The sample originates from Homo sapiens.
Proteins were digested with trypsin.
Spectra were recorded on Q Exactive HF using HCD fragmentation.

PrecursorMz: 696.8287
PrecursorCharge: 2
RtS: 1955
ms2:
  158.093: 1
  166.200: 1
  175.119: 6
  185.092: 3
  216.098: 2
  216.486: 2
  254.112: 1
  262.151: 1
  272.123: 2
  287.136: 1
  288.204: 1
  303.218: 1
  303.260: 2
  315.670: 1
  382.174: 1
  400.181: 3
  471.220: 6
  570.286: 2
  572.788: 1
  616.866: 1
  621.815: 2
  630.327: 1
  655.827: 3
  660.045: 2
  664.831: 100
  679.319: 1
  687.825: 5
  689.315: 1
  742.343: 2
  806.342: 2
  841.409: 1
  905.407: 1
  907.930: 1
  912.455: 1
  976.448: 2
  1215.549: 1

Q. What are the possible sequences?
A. [Acetyl]-AASQAVEEM[Oxidation]RSR
Chance of being right: 99%

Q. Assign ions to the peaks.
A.
* 158.093 = y1-NH3
* 175.119 = y1
* 185.092 = b2
* 254.112 = b3-H2O
* 262.151 = y2
* 272.123 = b3
* 287.136 = internal-ASQ
* 382.174 = b4-H2O
* 400.181 = b4
* 471.220 = b5
* 570.286 = b6
* 630.327 = y5-CH4SO
* 664.831 = p-CH4SO^2
* 687.825 = p-H2O^2
* 806.342 = y6-NH3
* 905.407 = y7-NH3
* 976.448 = y8-NH3

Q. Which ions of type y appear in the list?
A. y1 and y2.

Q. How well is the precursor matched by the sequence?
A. Using the theoretical m/z of 696.8304, one obtains an error of -2.5 ppm.

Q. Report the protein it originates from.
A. DNA-directed RNA polymerases I and III subunit RPAC1 (POLR1C, O15160), residues 2 to 13.

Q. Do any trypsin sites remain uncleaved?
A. 1 skipped, after R10.